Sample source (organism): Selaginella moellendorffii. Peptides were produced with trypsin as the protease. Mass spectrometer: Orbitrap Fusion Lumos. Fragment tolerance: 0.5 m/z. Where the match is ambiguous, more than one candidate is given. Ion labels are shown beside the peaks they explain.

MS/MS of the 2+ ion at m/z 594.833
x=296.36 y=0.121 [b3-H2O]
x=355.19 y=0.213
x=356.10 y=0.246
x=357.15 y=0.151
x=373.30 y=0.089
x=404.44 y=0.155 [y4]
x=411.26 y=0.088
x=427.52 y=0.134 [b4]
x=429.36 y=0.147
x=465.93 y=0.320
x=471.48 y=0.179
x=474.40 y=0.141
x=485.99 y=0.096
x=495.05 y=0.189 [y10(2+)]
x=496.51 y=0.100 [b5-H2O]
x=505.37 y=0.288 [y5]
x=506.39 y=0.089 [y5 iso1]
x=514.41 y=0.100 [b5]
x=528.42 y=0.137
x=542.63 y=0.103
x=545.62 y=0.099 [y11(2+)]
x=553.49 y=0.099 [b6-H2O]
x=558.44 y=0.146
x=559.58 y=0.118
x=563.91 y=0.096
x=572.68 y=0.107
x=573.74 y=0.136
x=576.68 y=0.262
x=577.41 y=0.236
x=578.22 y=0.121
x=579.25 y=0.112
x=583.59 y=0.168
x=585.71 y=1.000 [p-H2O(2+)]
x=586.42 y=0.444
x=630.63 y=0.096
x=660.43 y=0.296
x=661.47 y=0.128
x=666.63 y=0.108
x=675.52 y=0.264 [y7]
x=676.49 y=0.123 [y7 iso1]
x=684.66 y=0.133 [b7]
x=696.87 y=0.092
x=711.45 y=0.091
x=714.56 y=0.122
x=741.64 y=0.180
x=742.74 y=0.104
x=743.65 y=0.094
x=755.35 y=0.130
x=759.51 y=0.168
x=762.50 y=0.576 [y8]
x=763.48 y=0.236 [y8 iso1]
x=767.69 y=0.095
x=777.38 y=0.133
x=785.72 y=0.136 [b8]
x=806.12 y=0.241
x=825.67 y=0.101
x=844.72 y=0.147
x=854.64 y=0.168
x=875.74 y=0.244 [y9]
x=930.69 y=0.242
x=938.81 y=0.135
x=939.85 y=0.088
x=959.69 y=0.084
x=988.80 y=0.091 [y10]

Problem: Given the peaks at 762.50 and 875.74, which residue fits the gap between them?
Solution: The peaks are 113.24 apart, matching leucine or isoleucine (L/I) with residue mass 113.08.

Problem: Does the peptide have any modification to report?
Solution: Negative.

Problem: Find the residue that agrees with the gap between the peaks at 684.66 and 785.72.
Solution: For a gap of 101.06, the match is threonine (T), with residue mass 101.05.

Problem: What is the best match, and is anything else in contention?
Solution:
#1 VTILSGLTGGDR: very strong, 99%

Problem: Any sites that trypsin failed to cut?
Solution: There are none.

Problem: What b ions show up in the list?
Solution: b4, b5, b7 and b8.

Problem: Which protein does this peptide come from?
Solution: YdbS-like PH domain-containing protein (SELMODRAFT_27473, D8SY78), residues 76 to 87; it is shared, with other genes numbering 1.

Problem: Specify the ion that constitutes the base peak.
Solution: What appears at m/z 585.71 is p-H2O(2+), namely the whole peptide after loss of water.